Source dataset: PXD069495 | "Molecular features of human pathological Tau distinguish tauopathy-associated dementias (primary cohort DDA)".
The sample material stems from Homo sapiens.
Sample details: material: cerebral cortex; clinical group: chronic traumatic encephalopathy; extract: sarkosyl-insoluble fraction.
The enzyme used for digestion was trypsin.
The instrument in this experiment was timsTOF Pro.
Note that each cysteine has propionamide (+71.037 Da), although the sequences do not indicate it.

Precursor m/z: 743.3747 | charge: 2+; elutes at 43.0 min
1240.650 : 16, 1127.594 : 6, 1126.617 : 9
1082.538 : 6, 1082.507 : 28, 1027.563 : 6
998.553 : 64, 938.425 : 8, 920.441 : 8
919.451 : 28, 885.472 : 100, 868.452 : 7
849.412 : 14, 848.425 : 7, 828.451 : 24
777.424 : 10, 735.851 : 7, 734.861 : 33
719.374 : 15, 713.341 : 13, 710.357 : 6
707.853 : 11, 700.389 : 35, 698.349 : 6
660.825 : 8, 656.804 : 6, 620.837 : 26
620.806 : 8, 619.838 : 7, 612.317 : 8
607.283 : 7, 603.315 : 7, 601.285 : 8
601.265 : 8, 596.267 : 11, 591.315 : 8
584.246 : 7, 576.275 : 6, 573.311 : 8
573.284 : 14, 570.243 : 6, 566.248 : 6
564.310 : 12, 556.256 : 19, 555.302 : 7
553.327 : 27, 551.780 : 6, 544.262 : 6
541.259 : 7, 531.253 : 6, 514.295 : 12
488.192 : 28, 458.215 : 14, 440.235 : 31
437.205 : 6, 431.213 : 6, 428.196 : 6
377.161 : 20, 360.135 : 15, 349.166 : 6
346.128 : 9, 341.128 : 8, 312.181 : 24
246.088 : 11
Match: ACNQLGQFLQHR (confidence 0.99)
Mods: only the fixed ones
Chemical formula: C63H100N22O18S
Calculated monoisotopic mass: 1484.7307 Da
Cleavages seen: 10 of 11
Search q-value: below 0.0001
Precursor neutral mass: 1484.735 Da
Order not shown by the fragments: H11-R12
Assignments:
1240.650 : 16 y10+, 1127.594 : 6 ?, 1126.617 : 9 y9+
1082.538 : 6 ?, 1082.507 : 28 ?, 1027.563 : 6 ?
998.553 : 64 y8+, 938.425 : 8 ?, 920.441 : 8 ?
919.451 : 28 ?, 885.472 : 100 y7+, 868.452 : 7 y7-NH3+
849.412 : 14 ?, 848.425 : 7 ?, 828.451 : 24 y6+
777.424 : 10 ?, 735.851 : 7 ?, 734.861 : 33 prec-NH3++
719.374 : 15 ?, 713.341 : 13 ?, 710.357 : 6 ?
707.853 : 11 y11++, 700.389 : 35 y5+, 698.349 : 6 ?
660.825 : 8 ?, 656.804 : 6 ?, 620.837 : 26 y10++
620.806 : 8 ?, 619.838 : 7 ?, 612.317 : 8 y10-NH3++
607.283 : 7 ?, 603.315 : 7 ?, 601.285 : 8 b5+
601.265 : 8 ?, 596.267 : 11 ?, 591.315 : 8 ?
584.246 : 7 b5-NH3+, 576.275 : 6 ?, 573.311 : 8 ?
573.284 : 14 a5+, 570.243 : 6 ?, 566.248 : 6 ?
564.310 : 12 ?, 556.256 : 19 ?, 555.302 : 7 y9-NH3++
553.327 : 27 y4+, 551.780 : 6 ?, 544.262 : 6 ?
541.259 : 7 ?, 531.253 : 6 ?, 514.295 : 12 ?
488.192 : 28 b4+, 458.215 : 14 ?, 440.235 : 31 y3+
437.205 : 6 ?, 431.213 : 6 ?, 428.196 : 6 ?
377.161 : 20 ?, 360.135 : 15 b3+, 349.166 : 6 ?
346.128 : 9 ?, 341.128 : 8 ?, 312.181 : 24 y2+
246.088 : 11 b2+